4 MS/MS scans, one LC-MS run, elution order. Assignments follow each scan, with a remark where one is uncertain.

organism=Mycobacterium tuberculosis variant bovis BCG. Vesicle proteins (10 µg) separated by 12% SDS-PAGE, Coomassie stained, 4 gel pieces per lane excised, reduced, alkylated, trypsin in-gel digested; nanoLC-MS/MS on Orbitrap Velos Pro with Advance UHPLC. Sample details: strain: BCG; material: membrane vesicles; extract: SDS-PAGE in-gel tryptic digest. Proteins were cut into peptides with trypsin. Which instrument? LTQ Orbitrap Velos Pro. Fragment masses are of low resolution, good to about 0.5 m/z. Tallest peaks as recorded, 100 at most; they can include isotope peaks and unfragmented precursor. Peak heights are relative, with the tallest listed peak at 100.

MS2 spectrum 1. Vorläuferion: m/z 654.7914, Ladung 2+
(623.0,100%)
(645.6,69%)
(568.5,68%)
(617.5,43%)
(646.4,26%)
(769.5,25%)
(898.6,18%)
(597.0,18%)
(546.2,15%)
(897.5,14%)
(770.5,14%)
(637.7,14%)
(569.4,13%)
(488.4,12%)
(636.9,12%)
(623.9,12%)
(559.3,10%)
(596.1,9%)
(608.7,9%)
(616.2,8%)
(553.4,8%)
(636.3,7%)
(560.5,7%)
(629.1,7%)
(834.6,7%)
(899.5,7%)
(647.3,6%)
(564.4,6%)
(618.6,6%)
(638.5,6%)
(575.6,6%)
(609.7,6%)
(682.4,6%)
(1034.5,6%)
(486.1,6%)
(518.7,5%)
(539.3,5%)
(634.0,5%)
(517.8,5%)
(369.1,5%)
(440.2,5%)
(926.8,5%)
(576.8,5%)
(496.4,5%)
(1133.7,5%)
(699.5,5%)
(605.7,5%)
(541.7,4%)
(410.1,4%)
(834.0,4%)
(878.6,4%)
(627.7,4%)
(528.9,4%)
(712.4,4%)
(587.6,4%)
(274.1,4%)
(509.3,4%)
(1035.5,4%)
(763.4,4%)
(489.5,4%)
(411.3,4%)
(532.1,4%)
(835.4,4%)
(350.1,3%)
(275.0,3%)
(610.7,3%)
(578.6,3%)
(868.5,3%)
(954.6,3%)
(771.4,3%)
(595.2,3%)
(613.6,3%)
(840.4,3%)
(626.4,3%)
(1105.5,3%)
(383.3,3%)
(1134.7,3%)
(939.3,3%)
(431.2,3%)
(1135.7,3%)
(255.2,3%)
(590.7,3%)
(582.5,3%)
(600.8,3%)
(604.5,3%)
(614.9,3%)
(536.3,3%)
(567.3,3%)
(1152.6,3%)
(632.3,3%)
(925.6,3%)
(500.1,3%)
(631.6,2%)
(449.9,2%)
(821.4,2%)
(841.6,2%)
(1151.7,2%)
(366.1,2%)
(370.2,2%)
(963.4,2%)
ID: [Carbamidomethyl]-GC[Carbamidomethyl]AEAM[Oxidation]KGQGAR
Estimated confidence: 70%
Next best: none close
Neutral mass: 1307.568 Da
Peak annotations:
  431.2 y4
  488.4 y5
  489.5 y5 M+1
  546.2 b5
  645.6 parent-18^2
  763.4 y7
  821.4 b7
  1034.5 y10

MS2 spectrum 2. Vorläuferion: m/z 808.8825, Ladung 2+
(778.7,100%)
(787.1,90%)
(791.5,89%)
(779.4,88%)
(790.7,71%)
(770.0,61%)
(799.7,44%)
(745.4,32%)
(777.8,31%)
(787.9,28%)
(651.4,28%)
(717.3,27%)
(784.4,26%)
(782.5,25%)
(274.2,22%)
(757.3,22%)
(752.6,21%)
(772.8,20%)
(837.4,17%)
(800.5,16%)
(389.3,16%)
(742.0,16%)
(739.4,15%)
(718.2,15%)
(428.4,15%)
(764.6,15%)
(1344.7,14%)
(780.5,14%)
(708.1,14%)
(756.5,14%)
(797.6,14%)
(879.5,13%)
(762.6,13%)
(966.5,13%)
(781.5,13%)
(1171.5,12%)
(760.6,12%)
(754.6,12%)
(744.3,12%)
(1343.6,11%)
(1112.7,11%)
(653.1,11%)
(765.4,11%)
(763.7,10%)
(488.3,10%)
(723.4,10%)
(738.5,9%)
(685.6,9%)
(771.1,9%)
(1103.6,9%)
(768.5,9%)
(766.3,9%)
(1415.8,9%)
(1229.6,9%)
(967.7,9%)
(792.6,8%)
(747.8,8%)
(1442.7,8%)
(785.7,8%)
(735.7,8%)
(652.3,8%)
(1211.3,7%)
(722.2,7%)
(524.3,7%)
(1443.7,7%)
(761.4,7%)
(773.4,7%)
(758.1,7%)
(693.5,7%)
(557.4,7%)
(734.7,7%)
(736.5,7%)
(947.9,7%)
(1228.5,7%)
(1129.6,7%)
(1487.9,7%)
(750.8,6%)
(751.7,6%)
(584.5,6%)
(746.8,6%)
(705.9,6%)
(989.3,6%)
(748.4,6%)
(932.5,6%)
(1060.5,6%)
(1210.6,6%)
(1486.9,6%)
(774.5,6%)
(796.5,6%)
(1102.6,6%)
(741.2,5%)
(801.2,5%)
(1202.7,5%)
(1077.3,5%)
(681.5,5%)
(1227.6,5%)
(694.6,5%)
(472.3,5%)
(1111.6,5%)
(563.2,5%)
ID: LAKDEKVEYVDVR + an iron(III) ion in place of three protons (+52.911 Da) (site open)
Estimated confidence: 90%
Next best: none close
Neutral mass: 1615.750 Da
Peak annotations:
  274.2 y2
  389.3 y3
  428.4 b4
  488.3 y4
  557.4 b5
  651.4 y5
  652.3 y5 M+1
  653.1 y10^2
  685.6 b6
  752.6 y12^2
  784.4 b7
  799.7 parent-18^2
  932.5 y7
  966.5 b8
  967.7 b8 M+1
  1060.5 y8
  1111.6 b9-18
  1129.6 b9
  1171.5 y9-18
  1210.6 b10-18
  1228.5 b10
  1343.6 b11
  1442.7 b12
  1443.7 b12 M+1

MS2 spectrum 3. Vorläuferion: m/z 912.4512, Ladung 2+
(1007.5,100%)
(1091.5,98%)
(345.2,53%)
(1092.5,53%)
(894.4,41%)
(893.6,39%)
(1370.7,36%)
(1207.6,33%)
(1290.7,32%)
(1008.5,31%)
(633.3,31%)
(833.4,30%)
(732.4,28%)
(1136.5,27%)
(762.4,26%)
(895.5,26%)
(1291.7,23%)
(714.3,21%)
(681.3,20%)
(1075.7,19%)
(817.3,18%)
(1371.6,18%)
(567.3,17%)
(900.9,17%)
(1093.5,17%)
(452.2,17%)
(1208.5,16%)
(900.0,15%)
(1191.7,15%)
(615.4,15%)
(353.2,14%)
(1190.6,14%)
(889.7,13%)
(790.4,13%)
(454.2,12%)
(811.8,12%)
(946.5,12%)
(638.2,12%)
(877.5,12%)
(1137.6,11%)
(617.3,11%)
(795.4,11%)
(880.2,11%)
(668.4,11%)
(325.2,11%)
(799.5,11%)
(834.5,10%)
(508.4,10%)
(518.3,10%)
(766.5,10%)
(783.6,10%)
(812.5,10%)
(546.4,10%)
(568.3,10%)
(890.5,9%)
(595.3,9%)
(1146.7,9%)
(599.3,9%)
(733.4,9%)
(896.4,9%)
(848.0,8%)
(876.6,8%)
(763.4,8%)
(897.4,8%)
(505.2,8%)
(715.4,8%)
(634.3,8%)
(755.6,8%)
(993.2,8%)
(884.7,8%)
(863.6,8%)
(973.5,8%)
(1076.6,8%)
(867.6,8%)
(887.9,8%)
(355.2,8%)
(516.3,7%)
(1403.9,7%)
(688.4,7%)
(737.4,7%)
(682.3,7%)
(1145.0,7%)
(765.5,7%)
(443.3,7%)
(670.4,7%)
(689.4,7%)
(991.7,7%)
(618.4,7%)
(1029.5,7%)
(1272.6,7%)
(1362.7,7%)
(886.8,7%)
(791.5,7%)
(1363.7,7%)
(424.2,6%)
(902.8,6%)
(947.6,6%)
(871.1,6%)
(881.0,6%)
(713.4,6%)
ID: PSVAVYAEPDAESPHVR
Estimated confidence: 99%
Next best: none close
Elemental formula: C80H122N22O27; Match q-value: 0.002; Neutral mass: 1822.888 Da; Order not shown by the fragments: P1-A4, P9-D10, A11-E12, P14-R17
Peak annotations:
  355.2 b4
  454.2 b5
  508.4 y4
  595.3 y5
  599.3 b6-18
  617.3 b6
  670.4 b7-18
  688.4 b7
  795.4 y7
  817.3 b8
  1007.5 y9
  1008.5 y9 M+1
  1029.5 b10
  1136.5 y10
  1137.6 y10 M+1
  1207.6 y11
  1208.5 y11 M+1
  1370.7 y12
  1371.6 y12 M+1

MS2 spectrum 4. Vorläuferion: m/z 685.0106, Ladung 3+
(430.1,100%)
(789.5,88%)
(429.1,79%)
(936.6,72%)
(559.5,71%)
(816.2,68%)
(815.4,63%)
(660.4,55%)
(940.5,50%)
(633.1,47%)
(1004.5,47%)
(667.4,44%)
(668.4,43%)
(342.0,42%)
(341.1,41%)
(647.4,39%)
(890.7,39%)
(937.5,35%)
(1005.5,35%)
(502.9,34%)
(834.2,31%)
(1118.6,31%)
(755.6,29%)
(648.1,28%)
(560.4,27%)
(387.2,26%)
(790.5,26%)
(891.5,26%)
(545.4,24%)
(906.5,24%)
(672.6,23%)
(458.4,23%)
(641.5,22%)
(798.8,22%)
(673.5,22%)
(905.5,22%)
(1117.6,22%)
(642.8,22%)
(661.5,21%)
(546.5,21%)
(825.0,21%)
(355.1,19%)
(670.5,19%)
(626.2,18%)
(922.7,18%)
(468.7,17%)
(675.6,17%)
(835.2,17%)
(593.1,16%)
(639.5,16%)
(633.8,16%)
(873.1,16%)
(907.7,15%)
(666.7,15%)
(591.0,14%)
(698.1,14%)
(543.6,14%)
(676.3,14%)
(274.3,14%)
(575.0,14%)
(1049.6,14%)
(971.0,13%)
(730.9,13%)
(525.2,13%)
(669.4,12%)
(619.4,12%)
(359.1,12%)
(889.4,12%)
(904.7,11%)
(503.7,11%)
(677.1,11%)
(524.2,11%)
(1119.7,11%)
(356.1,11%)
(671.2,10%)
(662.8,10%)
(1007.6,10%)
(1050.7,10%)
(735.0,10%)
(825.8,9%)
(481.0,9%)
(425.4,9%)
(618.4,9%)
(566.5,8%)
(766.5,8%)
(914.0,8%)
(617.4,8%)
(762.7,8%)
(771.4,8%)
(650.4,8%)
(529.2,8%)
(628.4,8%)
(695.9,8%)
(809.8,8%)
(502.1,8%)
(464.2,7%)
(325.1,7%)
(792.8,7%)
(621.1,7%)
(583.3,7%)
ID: LPVTLADAAVLFEDSALVR with an iron(III) ion in place of three protons (+52.911 Da); the site is not settled
Estimated confidence: 90%
Next best: none close
Neutral mass: 2052.010 Da
Peak annotations:
  274.3 y2
  387.2 y3
  458.4 y4
  502.9 b10^2
  525.2 y9^2
  545.4 y5
  559.5 b11^2
  575.0 y10^2
  633.1 b12^2
  660.4 y6
  661.5 y6 M+1
  771.4 y7-18
  789.5 y7 or b15-18^2
  834.2 b16^2
  890.7 b17^2
  905.5 b9
  936.6 y8
  937.5 y8 M+1
  971.0 y18^2
  1004.5 b10
  1005.5 b10 M+1
  1049.6 y9
  1050.7 y9 M+1
  1117.6 b11